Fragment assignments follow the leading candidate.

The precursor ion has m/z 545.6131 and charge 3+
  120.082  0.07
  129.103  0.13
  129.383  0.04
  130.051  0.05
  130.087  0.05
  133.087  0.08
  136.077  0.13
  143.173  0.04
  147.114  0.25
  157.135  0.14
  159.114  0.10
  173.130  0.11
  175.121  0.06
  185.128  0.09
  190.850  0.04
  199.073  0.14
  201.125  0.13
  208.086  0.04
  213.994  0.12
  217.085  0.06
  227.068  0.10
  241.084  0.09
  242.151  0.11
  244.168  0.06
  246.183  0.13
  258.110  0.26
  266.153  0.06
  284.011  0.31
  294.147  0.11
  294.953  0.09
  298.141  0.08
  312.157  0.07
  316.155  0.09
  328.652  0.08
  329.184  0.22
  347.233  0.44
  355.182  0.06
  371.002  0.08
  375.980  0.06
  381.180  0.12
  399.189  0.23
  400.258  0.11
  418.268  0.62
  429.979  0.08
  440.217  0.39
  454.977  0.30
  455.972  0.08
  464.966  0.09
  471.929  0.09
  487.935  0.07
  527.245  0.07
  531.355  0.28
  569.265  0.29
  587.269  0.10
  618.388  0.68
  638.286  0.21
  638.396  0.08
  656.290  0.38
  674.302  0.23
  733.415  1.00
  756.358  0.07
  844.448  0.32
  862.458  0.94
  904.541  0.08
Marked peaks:
- 733.415: y7+
- 862.458: y8+
- 618.388: y6+
- 418.268: y4+
- 347.233: y3+
- 440.217: b4-H2O+
- 656.290: b6-H2O+
- 844.448: y8-H2O+
- 569.265: b5-H2O+
- 531.355: y5+
- 258.110: QE internal
- 147.114: y1+
- 674.302: b6+
- 329.184: SLQ internal
- 157.135: LA-CO internal
- 199.073: b2-H2O+
- 246.183: y2+
- 201.125: y4-NH3++
- 129.103: y1-H2O+
- 242.151: LQ internal
- 400.258: y4-H2O+
- 587.269: b5+
- 316.155: ESV internal
- 185.128: LA internal
- 298.141: ESV-H2O internal
- 312.157: b3-H2O+
- 756.358: b7-NH3+
- 217.085: b2+
- 130.087: y1-NH3+
Top candidate: ESLQESVEDSLATVK
Reliability: 99%
Modified residues: none
Molecular formula: C68H115N17O29
Calculated mass: 1633.8047 Da
Backbone bonds with an ion: 11 of 14
Order not fixed by the main ion series: E1-S2, L3-E5

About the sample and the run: Species: Homo sapiens. The enzyme used for digestion was trypsin. Fragmentation was carried out by HCD.